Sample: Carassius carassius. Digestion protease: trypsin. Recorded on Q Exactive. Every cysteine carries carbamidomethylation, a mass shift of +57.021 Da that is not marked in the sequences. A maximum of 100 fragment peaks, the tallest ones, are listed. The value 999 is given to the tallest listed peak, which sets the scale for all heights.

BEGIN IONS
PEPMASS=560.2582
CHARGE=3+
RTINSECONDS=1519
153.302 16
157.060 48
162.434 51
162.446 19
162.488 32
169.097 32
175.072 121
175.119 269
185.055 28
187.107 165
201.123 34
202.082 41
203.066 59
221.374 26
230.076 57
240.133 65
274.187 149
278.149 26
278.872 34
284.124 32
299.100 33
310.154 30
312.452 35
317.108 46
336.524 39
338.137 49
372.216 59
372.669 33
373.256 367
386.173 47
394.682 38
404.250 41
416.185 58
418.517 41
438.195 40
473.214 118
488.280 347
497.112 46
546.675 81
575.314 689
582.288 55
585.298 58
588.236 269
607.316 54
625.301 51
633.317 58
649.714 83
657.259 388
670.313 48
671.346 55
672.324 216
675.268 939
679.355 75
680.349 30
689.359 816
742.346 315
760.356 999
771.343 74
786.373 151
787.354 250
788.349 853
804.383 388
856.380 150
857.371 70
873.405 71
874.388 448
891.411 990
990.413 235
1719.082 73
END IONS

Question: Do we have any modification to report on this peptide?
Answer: No, none to report.

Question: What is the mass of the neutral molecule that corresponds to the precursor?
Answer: 1677.753 Da, where the mass equals 3 times (m/z − 1.00728).

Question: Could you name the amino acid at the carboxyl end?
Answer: R, that is, arginine.

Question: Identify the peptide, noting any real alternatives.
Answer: DSGRGDSLSDNSDVVR
Confidence: very strong, 99%
Other contenders: none

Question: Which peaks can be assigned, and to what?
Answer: a2 = 175.072 | y1 = 175.119 | b2-H2O = 185.055 | SL internal = 201.123 | NS internal = 202.082 | b2 = 203.066 | DN internal = 230.076 | y2 = 274.187 | SDN-H2O internal = 299.100 | SDN internal = 317.108 | b7++ = 338.137 | y3 = 373.256 | b8-NH3++ = 386.173 | b8++ = 394.682 | b4 = 416.185 | b9++ = 438.195 | b5 = 473.214 | y4 = 488.280 | y5 = 575.314 | b6 = 588.236 | b7-H2O = 657.259 | y6-H2O = 671.346 | y6-NH3 = 672.324 | b7 = 675.268 | y6 = 689.359 | a8 = 760.356 | y7-H2O = 786.373 | y7-NH3 = 787.354 | b8 = 788.349 | y7 = 804.383 | b9-H2O = 857.371 | y8-H2O = 873.405 | y8-NH3 = 874.388 | y8 = 891.411 | b10 = 990.413

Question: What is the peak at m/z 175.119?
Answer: m/z 175.119 is labelled y1, which refers to the last residue (R), charge 1+.

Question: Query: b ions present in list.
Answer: b2, b4, b5, b6, b7, b8, b9 and b10.

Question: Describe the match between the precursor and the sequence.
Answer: By calculation the m/z is 560.2591, which means an error of -1.6 ppm.

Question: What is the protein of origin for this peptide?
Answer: Programmed cell death protein 4 (LOC113065079, A0A6P6M608, Carassius auratus), residues 75 to 90.